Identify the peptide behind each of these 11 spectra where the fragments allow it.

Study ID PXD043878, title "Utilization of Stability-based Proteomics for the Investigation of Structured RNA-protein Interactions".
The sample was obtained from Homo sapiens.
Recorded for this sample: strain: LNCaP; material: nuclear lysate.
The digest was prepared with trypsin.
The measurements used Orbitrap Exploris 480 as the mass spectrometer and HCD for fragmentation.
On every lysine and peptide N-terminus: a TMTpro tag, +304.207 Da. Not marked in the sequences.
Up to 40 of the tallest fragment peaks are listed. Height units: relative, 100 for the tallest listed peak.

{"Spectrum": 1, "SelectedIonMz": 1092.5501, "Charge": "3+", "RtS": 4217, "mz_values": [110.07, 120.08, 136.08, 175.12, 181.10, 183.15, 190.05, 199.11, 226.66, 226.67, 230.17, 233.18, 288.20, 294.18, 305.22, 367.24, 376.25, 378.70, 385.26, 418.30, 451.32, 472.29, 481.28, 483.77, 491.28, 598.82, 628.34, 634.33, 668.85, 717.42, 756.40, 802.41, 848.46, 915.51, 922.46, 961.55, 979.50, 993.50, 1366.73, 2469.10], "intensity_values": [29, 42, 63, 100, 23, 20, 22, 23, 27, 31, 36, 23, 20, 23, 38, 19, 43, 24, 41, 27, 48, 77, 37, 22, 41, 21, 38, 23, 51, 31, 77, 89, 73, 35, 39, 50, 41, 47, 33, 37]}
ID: INNAMIFSSYVVEQQEGLNTESQTLR
Match confidence: 60%
Other candidates: other [40%]
Annotation:
175.12 → y1
848.46 → b5
136.08 → Y immonium
961.55 → b6
120.08 → F immonium
305.22 → whole tag
717.42 → b4
418.30 → b1
288.20 → y2

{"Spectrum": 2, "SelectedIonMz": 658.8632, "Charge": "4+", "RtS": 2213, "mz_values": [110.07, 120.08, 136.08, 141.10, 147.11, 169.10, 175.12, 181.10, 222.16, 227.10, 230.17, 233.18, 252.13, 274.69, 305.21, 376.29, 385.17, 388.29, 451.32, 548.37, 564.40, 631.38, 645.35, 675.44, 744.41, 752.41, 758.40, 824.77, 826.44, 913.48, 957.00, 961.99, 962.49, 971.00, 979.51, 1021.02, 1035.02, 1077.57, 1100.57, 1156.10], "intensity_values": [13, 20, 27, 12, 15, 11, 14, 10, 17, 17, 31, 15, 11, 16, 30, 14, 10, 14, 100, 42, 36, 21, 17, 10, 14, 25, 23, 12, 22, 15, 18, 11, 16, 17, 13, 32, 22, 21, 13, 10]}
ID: NREELGFRPEYSASQLK
Match confidence: 60%
Other candidates: other [40%]
Annotation:
451.32 → y1
564.40 → y2
1021.02 → y15-NH3++
305.21 → whole tag
136.08 → Y immonium
758.40 → b10-NH3++
1035.02 → b15++
120.08 → F immonium
645.35 → b8-NH3++
227.10 → int(PE)
971.00 → b14++
962.49 → b14-NH3++
961.99 → b14-H2O++
675.44 → y3-NH3

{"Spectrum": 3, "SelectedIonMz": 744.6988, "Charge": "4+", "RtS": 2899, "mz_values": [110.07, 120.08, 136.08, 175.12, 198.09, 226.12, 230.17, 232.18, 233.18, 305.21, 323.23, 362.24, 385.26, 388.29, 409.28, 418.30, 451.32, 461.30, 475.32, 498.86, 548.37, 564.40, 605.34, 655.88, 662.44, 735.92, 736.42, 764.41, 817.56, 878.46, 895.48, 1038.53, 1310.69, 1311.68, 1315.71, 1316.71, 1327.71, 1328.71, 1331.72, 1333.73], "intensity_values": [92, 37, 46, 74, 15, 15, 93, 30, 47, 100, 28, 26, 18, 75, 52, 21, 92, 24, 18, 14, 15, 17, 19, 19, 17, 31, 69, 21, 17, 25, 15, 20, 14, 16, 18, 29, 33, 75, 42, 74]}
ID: GLSSDNKPMVNLDKLK
Match confidence: 99%
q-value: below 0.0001; Organism: Homo sapiens; Stretches of unproven order: S3-D5, P8-D13
Annotation:
305.21 → whole tag
451.32 → y1
736.42 → a5
362.24 → b1
878.46 → b6
764.41 → b5
655.88 → b7++
475.32 → b2
564.40 → y2
498.86 → y3++

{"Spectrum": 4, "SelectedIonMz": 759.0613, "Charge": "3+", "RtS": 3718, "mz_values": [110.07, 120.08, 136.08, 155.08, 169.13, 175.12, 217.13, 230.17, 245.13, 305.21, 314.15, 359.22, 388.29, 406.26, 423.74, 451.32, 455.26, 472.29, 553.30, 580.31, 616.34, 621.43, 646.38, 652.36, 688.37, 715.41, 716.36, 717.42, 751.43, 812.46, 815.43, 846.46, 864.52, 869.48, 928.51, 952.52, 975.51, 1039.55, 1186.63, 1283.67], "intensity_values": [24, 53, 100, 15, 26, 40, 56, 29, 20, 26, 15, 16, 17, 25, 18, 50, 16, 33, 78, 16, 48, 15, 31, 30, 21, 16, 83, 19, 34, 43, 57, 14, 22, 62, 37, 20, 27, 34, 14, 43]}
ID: TM[+15.9949]YVLPFSM[+15.9949]GPVGSPLSR
Match confidence: 99%
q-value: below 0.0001; Organism: Homo sapiens; Stretches of unproven order: P6-M9, G13-S14, P15-S17
Annotation:
136.08 → Y immonium
716.36 → b3
553.30 → b2
869.48 → y9
815.43 → b4
217.13 → int(PF-CO)
120.08 → F immonium
616.34 → y6
812.46 → y8
1283.67 → y13-CH4SO
175.12 → y1
928.51 → b5
1039.55 → y11-CH4SO
751.43 → b4-CH4SO
472.29 → y4
652.36 → b3-CH4SO
305.21 → whole tag
406.26 → b1
864.52 → b5-CH4SO
688.37 → a3
952.52 → y10-CH4SO
245.13 → int(PF)
455.26 → y4-NH3
715.41 → y7
155.08 → int(GP)
1186.63 → y12-CH4SO

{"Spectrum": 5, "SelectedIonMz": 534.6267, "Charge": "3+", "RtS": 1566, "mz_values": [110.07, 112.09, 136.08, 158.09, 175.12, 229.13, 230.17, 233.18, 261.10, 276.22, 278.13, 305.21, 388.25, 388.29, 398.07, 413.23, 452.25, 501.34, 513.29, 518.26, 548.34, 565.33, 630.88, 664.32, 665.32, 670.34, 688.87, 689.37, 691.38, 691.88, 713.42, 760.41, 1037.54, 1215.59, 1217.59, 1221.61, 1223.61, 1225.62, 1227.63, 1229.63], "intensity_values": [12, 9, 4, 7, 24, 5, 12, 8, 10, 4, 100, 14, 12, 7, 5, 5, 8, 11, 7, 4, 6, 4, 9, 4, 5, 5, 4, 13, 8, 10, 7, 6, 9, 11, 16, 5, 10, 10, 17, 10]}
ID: M[+15.9949]LPDKDCR
Match confidence: 99%
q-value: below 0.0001; Organism: Homo sapiens; Stretches of unproven order: P3-D4, K5-D6
Annotation:
278.13 → y2
175.12 → y1
305.21 → whole tag
501.34 → b2-CH4SO
261.10 → y2-NH3
1037.54 → y6
112.09 → R-NH3 immonium
452.25 → b1
513.29 → prec-CH4SO+++
158.09 → y1-NH3
713.42 → b4-CH4SO
760.41 → int(PDKD)
413.23 → y4++
565.33 → b2

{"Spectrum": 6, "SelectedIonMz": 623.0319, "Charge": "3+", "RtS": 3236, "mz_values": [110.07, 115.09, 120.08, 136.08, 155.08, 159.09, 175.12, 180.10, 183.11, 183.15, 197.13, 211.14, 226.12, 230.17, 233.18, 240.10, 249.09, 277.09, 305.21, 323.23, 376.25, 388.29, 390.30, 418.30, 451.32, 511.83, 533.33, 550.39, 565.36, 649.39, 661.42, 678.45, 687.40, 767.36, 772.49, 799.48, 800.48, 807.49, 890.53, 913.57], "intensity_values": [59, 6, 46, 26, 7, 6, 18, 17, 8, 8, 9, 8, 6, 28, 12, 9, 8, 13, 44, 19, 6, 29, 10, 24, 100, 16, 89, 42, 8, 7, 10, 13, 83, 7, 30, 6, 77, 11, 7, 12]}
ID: LDPGLIM[+15.9949]EQVK
Match confidence: 99%
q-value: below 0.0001; Organism: Homo sapiens; Stretches of unproven order: P3-G4
Annotation:
451.32 → y1
533.33 → b2
687.40 → b4
800.48 → b5
305.21 → whole tag
550.39 → y2
772.49 → a5
418.30 → b1
678.45 → y3
277.09 → int(M[+15.9949]E)
913.57 → b6
807.49 → y4
661.42 → y3-NH3
390.30 → a1
249.09 → int(M[+15.9949]E-CO)
890.53 → y5-CH4SO
155.08 → int(PG)

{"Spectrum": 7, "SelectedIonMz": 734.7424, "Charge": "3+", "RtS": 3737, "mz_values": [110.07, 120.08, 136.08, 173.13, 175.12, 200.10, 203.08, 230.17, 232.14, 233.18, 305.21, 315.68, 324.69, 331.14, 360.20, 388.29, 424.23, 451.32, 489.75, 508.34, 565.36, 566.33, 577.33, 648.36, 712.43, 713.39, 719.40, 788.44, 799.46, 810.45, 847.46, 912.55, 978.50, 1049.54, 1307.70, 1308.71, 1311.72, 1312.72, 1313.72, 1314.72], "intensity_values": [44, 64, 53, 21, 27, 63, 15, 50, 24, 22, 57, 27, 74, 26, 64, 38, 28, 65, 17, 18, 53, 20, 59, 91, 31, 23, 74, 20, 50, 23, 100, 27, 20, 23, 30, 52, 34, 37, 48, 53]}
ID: GNTAAQMAQILSFNK
Match confidence: 99%
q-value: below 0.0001; Organism: Homo sapiens; Stretches of unproven order: G1-T3, Q9-I10
Annotation:
847.46 → b6
648.36 → b4
719.40 → b5
451.32 → y1
120.08 → F immonium
577.33 → b3
305.21 → whole tag
565.36 → y2
799.46 → y4
712.43 → y3
912.55 → y5
331.14 → int(AQM)
1049.54 → b8
978.50 → b7

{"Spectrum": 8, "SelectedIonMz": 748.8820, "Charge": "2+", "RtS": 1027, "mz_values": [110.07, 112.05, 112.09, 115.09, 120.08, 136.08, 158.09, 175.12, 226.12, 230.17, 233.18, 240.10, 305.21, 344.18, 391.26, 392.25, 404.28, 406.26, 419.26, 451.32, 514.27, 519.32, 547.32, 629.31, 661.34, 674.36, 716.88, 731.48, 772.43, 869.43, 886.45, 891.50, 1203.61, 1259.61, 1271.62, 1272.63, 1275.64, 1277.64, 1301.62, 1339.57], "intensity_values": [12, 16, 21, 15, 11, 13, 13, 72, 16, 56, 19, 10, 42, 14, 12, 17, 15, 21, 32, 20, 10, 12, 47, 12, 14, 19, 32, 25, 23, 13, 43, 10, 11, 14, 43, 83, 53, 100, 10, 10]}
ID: NQPQFQQM[+15.9949]R
Match confidence: 99%
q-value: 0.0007; Organism: Homo sapiens; Stretches of unproven order: P3-Q4, F5-M8
Annotation:
175.12 → y1
547.32 → b2
886.45 → y7-CH4SO
305.21 → whole tag
419.26 → b1
716.88 → prec-CH4SO++
772.43 → b4
112.09 → R-NH3 immonium
661.34 → y5-CH4SO
158.09 → y1-NH3
629.31 → int(PQFQQ)
519.32 → a2
391.26 → a1
120.08 → F immonium
514.27 → y4-CH4SO

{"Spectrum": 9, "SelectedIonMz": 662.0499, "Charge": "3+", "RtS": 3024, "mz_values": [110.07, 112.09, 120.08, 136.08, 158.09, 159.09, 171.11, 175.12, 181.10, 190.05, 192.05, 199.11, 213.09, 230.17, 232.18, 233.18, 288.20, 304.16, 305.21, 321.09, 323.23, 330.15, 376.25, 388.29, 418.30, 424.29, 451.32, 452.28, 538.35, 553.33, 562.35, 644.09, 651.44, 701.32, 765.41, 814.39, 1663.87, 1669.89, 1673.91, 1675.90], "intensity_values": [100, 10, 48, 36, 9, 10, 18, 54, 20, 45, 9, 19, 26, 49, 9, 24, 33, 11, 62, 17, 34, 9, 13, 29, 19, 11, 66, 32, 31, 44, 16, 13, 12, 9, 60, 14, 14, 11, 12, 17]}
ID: ISMQELEELRK
Match confidence: 60%
Other candidates: other [40%]
Annotation:
451.32 → y1
305.21 → whole tag
418.30 → b1
112.09 → R-NH3 immonium

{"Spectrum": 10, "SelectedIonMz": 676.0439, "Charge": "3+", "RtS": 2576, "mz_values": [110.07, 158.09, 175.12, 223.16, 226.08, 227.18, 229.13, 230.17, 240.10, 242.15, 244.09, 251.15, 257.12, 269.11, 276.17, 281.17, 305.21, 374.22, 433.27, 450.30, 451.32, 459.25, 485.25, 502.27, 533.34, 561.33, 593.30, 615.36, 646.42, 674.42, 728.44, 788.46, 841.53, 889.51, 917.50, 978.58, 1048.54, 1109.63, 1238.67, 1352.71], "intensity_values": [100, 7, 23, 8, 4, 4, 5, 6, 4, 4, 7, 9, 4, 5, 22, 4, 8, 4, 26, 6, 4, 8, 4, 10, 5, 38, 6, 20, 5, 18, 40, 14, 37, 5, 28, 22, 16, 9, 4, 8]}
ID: QQINEMHLLIQQAR
Match confidence: 99%
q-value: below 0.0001; Organism: Homo sapiens; Stretches of unproven order: Q12-A13
Annotation:
110.07 → H immonium
728.44 → y6
561.33 → b2
841.53 → y7
917.50 → b5
433.27 → b1
175.12 → y1
978.58 → y8
615.36 → y5
674.42 → b3
1048.54 → b6
788.46 → b4
502.27 → y4
251.15 → int(HL)
1109.63 → y9
1352.71 → y11
305.21 → whole tag
223.16 → int(HL-CO)
244.09 → int(NE)
158.09 → y1-NH3
593.30 → b7++
269.11 → int(MH)
533.34 → a2
889.51 → a5
646.42 → a3
229.13 → y2-NH3
257.12 → int(QQ)
226.08 → int(NE-H2O)
227.18 → int(LL)
242.15 → int(QI)
1238.67 → y10
374.22 → y3
485.25 → y4-NH3

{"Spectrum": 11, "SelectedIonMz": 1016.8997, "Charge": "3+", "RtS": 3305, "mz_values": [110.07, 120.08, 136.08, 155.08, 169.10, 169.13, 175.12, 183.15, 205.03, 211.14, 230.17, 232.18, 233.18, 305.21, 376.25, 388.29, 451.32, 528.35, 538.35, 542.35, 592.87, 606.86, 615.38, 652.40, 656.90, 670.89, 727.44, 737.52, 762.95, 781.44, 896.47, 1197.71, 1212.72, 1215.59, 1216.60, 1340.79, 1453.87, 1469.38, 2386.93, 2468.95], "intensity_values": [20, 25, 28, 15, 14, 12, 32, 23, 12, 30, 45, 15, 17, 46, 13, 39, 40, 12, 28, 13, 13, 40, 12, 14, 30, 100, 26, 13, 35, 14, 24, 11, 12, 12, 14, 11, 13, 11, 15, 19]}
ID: KFAQEQIAPLVSTMDENSK
Match confidence: 99%
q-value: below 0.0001; Organism: Homo sapiens; Stretches of unproven order: F2-Q4, P9-V11, S12-M14
Annotation:
670.89 → b6++
305.21 → whole tag
451.32 → y1
606.86 → b5++
762.95 → b8++
211.14 → int(PL)
538.35 → y2
727.44 → b7++
120.08 → F immonium
896.47 → y5
183.15 → int(PL-CO)
652.40 → y3
169.10 → int(AP)
781.44 → y4
1216.60 → y8 13C
542.35 → b4++
737.52 → b1
1453.87 → b7
1215.59 → y8
1212.72 → b5
1340.79 → b6